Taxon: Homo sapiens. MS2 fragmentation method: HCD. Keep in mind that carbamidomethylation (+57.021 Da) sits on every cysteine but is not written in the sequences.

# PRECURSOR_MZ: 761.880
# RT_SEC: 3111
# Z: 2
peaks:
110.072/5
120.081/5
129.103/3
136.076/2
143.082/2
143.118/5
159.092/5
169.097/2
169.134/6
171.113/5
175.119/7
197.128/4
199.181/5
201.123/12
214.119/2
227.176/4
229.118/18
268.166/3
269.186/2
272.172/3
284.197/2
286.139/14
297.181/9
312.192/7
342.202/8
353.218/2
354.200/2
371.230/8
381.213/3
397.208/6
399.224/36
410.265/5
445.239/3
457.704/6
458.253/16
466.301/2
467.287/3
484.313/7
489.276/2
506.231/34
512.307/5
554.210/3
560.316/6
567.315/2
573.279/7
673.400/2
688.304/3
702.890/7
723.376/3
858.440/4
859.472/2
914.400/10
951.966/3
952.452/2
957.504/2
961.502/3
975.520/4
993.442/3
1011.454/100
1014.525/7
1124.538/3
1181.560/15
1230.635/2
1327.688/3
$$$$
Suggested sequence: DLIGLPPEDDWPR
Match probability: 0.99
Calculated mass: 1521.7464 Da
Bond coverage: 10 of 12
Residues whose order the peaks leave open: D1-L2, P7-E8
Explained peaks: 175.119 (y1 +R); 272.172 (y2 +P); 458.253 (y3 +W); 573.279 (y4 +D); 688.304 (y5 +D); 914.400 (y7 +PE); 457.704 (y7²⁺); 1011.454 (y8 +P); 506.231 (y8²⁺); 1124.538 (y9 +L); 1181.560 (y10 +G); 229.118 (b2 +DL); 342.202 (b3 +I); 399.224 (b4 +G); 512.307 (b5 +L); 993.442 (y8-H2O); 381.213 (b4-H2O); 201.123 (a2); 371.230 (a4); 484.313 (a5); 143.118 (int. IG-CO); 171.113 (int. IG); 199.181 (int. LI-CO); 227.176 (int. LI); 268.166 (int. GLP); 284.197 (int. LIG); 554.210 (int. PPEDD); 159.092 (imm. W)